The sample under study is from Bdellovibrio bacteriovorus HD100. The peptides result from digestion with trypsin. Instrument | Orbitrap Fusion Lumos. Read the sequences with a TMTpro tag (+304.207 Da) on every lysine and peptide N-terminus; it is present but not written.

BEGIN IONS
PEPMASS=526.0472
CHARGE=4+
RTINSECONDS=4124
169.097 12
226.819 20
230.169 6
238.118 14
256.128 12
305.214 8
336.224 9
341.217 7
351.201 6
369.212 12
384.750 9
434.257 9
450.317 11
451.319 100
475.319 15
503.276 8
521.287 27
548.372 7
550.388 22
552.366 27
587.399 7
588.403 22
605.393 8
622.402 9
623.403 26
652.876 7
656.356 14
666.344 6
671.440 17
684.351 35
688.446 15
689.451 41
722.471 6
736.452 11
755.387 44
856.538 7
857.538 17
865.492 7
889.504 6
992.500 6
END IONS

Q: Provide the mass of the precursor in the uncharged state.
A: With 1.00728 as the proton mass, (m/z − 1.00728) × 4 = 2100.160 Da.

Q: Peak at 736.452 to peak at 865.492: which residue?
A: It works out to 129.040, which fits glutamate (E) (residue mass 129.043).

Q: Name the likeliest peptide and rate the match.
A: ESYAPGTIIEGEVK
Assignment confidence: confident
Alternatives: -

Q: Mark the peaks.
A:
m/z 169.10: int(AP)
m/z 238.12: int(PGT-18)
m/z 256.13: int(PGT)
m/z 305.21: whole tag
m/z 369.21: int(PGTI)
m/z 434.26: b(1)
m/z 451.32: y(1)
m/z 503.28: b(2)-18
m/z 521.29: b(2)
m/z 550.39: y(2)
m/z 656.36: a(3)
m/z 666.34: b(3)-18
m/z 684.35: b(3)
m/z 736.45: y(4)
m/z 755.39: b(4)
m/z 865.49: y(5)
m/z 992.50: b(7)-18

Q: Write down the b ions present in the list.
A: b1, b2, b3 and b4.